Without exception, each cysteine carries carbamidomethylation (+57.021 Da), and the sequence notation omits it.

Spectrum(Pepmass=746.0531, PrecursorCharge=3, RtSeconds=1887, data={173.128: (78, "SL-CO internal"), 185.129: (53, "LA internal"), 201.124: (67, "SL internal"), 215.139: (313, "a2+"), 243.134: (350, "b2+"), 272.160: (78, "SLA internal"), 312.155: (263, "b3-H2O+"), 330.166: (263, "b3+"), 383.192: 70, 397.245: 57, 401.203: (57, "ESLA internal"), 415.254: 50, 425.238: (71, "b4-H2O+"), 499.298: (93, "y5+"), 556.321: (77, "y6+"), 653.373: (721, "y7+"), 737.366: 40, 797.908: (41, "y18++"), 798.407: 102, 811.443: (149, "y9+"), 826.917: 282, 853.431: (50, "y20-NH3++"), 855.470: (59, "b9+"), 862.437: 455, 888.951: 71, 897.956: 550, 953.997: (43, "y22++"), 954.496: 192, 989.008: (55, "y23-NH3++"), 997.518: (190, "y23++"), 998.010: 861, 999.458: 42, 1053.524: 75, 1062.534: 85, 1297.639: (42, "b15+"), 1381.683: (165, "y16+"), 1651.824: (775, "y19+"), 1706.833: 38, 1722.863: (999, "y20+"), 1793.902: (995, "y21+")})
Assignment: LESLAAGGRPGSSGGQGTPGPGIGR
Confidence: 0.99
Could also be: none found
PTMs: none | Molecular formula: C92H154N32O33 | Theoretical neutral mass: 2235.1356 Da | Precursor mass error: +0.8 ppm | Bonds covered: 12 of 24 | Species: Sordaria macrospora

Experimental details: Species: Sordaria macrospora. The sample: strain: R19027 (wild type); genotype: wild type; genome: PRJNA391581; material: mycelium; time: 7 days; medium: BMM liquid medium; method: trypsin digestion, pH 8. The proteins underwent trypsin digestion.